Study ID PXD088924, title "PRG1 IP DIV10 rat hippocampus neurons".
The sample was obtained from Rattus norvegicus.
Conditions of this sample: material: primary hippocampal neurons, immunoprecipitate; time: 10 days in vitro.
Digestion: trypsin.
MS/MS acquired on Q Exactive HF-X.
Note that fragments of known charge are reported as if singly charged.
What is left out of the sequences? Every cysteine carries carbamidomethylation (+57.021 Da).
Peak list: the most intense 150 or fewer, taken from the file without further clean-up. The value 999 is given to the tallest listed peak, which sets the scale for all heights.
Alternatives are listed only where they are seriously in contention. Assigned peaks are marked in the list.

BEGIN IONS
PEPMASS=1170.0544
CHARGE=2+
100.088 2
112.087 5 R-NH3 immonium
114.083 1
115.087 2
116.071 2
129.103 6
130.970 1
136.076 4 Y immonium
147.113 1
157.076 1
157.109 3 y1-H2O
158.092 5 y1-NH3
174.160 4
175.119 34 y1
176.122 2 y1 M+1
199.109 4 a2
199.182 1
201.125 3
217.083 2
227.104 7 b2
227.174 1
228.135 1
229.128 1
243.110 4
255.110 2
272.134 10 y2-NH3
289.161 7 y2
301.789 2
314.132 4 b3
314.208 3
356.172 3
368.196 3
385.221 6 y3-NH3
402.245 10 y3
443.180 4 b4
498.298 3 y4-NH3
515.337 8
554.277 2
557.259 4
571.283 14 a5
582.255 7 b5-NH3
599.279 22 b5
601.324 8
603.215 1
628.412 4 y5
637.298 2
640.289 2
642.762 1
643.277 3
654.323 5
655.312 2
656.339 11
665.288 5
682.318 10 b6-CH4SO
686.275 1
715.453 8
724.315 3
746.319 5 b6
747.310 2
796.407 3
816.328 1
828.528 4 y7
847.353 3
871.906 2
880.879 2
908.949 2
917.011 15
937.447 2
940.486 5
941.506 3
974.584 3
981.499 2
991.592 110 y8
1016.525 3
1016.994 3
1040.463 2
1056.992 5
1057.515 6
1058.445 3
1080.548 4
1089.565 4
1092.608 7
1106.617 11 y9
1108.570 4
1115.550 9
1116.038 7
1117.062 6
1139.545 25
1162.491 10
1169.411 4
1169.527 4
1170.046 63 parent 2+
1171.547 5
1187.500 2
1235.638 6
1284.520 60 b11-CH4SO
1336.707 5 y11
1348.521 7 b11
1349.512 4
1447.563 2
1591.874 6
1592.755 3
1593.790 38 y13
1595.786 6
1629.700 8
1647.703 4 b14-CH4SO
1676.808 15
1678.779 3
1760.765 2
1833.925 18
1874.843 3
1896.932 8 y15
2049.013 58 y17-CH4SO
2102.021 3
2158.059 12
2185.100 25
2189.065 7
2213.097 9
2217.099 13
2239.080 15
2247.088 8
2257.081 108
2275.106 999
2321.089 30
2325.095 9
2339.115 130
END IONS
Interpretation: PESERM[+15.9949]PCTEDYLSLILNR, probability 90%
PTMs: oxidation on M6
Error: +0.4 ppm
Stretches of unproven order: P1-E2, P7-C8, T9-E10, L13-S14